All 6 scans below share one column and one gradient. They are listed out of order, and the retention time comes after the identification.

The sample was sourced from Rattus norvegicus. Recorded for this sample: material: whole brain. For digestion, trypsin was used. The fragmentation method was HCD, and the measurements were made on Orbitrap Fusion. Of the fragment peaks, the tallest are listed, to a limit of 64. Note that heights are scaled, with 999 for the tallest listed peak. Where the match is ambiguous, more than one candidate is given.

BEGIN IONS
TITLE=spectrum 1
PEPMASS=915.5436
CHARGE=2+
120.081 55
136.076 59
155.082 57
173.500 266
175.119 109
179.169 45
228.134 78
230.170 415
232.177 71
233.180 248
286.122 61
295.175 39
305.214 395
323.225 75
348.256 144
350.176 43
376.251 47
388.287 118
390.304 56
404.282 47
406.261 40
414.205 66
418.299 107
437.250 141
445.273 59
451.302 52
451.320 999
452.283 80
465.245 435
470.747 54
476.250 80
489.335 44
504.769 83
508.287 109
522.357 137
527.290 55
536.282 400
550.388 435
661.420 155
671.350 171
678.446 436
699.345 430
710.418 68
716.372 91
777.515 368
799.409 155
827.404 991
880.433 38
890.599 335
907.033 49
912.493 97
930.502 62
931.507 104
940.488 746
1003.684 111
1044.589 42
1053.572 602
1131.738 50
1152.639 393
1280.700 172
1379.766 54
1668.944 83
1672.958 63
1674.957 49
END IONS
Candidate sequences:
#1 [+304.2071]-C[+57.0215]AYQILVQVK[+304.2071]: confident
Peak labels: imm Y at 136.076 | int. VQ at 228.134 | cleaved tag at 305.214 | a1 at 437.250 | y1 at 451.320 | b1 at 465.245 | int. AYQI at 476.250 | a2 at 508.287 | b2 at 536.282 | y2 at 550.388 | y3-NH3 at 661.420 | a3 at 671.350 | y3 at 678.446 | b3 at 699.345 | y4 at 777.515 | a4 at 799.409 | b4 at 827.404 | y5 at 890.599 | prec-NH3 2+ at 907.033 | a5 at 912.493 | b5 at 940.488 | y6 at 1003.684 | b6 at 1053.572 | y7 at 1131.738 | b7 at 1152.639 | b8 at 1280.700 | b9 at 1379.766
Retention time: 86.1 min

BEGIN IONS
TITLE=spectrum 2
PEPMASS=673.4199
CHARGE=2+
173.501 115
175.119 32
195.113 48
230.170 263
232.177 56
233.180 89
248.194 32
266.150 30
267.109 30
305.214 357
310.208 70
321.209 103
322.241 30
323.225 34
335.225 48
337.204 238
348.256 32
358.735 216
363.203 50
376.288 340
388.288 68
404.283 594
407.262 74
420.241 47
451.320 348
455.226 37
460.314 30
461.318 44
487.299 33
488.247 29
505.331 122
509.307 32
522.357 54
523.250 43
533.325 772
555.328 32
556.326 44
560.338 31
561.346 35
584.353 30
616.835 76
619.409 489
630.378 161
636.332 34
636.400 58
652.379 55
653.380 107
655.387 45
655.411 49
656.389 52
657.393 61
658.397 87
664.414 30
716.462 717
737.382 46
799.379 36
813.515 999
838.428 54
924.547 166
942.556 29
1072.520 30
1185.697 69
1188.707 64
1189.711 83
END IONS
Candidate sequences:
#1 [+304.2071]-VEPPPAK[+304.2071]: confident
Peak labels: int. PP at 195.113 | int. PPA at 266.150 | cleaved tag at 305.214 | y4 2+ at 358.735 | int. PPPA at 363.203 | a1 at 376.288 | b1 at 404.283 | y5 2+ at 407.262 | y1 at 451.320 | a2 at 505.331 | y2 at 522.357 | b2 at 533.325 | y3 at 619.409 | b3 at 630.378 | prec-H2O 2+ at 664.414 | y4 at 716.462 | y5 at 813.515 | y6-H2O at 924.547 | y6 at 942.556
Retention time: 30.6 min

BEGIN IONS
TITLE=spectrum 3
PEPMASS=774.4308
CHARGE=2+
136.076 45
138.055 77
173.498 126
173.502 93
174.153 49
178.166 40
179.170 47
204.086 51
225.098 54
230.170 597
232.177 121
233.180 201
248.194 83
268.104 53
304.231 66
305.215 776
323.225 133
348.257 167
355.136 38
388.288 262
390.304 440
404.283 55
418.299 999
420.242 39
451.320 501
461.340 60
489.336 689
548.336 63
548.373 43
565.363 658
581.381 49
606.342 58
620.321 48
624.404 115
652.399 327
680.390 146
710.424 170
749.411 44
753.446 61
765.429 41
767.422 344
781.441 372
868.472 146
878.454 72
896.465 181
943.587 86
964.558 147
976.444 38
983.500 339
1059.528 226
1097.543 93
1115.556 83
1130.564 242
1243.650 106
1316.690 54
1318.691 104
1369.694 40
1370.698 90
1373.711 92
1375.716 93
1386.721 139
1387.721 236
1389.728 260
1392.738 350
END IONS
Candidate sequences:
#1 [+304.2071]-LAYESDNK[+304.2071]: confident
Peak labels: imm Y at 136.076 | cleaved tag at 305.215 | a1 at 390.304 | b1 at 418.299 | y1 at 451.320 | a2 at 461.340 | b2 at 489.336 | y2-NH3 at 548.336 | y2 at 565.363 | a3 at 624.404 | b3 at 652.399 | y3 at 680.390 | y4-H2O at 749.411 | a4 at 753.446 | prec-H2O 2+ at 765.429 | y4 at 767.422 | b4 at 781.441 | b5 at 868.472 | y5-H2O at 878.454 | y5 at 896.465 | b6 at 983.500 | y6 at 1059.528 | b7 at 1097.543 | y7 at 1130.564
Retention time: 34.5 min

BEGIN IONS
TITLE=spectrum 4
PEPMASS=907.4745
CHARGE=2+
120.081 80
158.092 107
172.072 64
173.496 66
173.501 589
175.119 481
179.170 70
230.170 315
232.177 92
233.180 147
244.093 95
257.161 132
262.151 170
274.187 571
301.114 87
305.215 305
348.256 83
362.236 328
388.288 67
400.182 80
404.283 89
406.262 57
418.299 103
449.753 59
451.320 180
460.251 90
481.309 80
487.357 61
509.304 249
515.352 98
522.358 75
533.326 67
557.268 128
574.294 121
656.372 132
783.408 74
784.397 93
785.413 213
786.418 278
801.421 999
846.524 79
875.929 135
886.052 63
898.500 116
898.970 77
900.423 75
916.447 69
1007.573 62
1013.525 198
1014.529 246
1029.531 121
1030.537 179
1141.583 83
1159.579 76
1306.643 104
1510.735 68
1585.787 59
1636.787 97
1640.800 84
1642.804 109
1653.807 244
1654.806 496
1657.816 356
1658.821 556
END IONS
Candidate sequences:
#1 [+304.2071]-GFFEIDQVNGEVR: confident
Peak labels: imm F at 120.081 | y1-NH3 at 158.092 | int. NG at 172.072 | y1 at 175.119 | int. DQ at 244.093 | y2-NH3 at 257.161 | y2 at 274.187 | int. NGE at 301.114 | cleaved tag at 305.215 | b1 at 362.236 | int. VNGE at 400.182 | y4 at 460.251 | a2 at 481.309 | b2 at 509.304 | y5-NH3 at 557.268 | y5 at 574.294 | b3 at 656.372 | y7-H2O at 783.408 | y7-NH3 at 784.397 | b4 at 785.413 | y7 at 801.421 | b5 at 898.500 | y8 at 916.447 | b6 at 1013.525 | b6 isotope at 1014.529 | y9 at 1029.531 | b7 at 1141.583
Retention time: 78.5 min

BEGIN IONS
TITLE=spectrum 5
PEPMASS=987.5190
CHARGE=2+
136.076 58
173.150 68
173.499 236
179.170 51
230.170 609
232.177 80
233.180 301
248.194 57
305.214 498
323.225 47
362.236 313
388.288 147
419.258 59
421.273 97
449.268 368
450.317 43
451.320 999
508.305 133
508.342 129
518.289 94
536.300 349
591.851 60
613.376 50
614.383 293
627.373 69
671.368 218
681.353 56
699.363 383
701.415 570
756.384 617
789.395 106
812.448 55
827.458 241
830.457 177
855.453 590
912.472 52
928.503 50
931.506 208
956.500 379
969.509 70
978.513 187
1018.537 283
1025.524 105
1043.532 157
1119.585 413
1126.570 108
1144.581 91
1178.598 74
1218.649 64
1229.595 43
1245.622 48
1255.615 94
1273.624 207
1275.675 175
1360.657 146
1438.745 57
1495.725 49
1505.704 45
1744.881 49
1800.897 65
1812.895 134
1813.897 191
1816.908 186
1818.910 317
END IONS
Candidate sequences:
#1 [+304.2071]-GSSYGVTSTESYK[+304.2071]: confident
Peak labels: imm Y at 136.076 | cleaved tag at 305.214 | b1 at 362.236 | a2 at 421.273 | b2 at 449.268 | y1 at 451.320 | a3 at 508.305 | b3-H2O at 518.289 | b3 at 536.300 | y2 at 614.383 | a4 at 671.368 | b4-H2O at 681.353 | b4 at 699.363 | y3 at 701.415 | b5 at 756.384 | y4-H2O at 812.448 | a6 at 827.458 | y4 at 830.457 | b6 at 855.453 | a7 at 928.503 | y5 at 931.506 | b7 at 956.500 | prec-H2O 2+ at 978.513 | y6 at 1018.537 | b8-H2O at 1025.524 | b8 at 1043.532 | y7 at 1119.585 | b9-H2O at 1126.570 | b9 at 1144.581 | y8 at 1218.649 | a10 at 1245.622 | b10-H2O at 1255.615 | b10 at 1273.624 | y9 at 1275.675 | b11 at 1360.657 | y10 at 1438.745 | b12-H2O at 1505.704
Retention time: 36.9 min

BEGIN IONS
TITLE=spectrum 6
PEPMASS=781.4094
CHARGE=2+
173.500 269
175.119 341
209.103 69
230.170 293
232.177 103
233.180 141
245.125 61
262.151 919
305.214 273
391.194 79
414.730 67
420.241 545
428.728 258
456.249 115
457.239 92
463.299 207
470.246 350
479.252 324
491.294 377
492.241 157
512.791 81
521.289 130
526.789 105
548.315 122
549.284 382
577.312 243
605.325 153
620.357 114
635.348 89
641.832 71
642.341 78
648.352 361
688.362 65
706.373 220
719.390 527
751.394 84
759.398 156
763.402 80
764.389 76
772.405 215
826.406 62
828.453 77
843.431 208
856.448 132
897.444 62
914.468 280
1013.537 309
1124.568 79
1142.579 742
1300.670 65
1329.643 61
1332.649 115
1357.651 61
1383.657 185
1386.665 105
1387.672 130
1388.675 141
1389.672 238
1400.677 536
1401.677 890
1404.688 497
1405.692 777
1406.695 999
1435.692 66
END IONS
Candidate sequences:
#1 [+304.2071]-DEVAHTLTESR: confident
Peak labels: y1 at 175.119 | int. AH at 209.103 | y2-NH3 at 245.125 | y2 at 262.151 | cleaved tag at 305.214 | y3 at 391.194 | b1 at 420.241 | b5 2+ at 428.728 | b6-H2O 2+ at 470.246 | b6 2+ at 479.252 | y4 at 492.241 | a2 at 521.289 | b7-H2O 2+ at 526.789 | b2 at 549.284 | b8-H2O 2+ at 577.312 | y5 at 605.325 | a3 at 620.357 | b9-H2O 2+ at 641.832 | b3 at 648.352 | y6-H2O at 688.362 | y6 at 706.373 | b4 at 719.390 | prec-H2O 2+ at 772.405 | y7-NH3 at 826.406 | a5 at 828.453 | y7 at 843.431 | b5 at 856.448 | y8-NH3 at 897.444 | y8 at 914.468 | y9 at 1013.537 | y10-H2O at 1124.568 | y10 at 1142.579 | b9 at 1300.670
Retention time: 24.7 min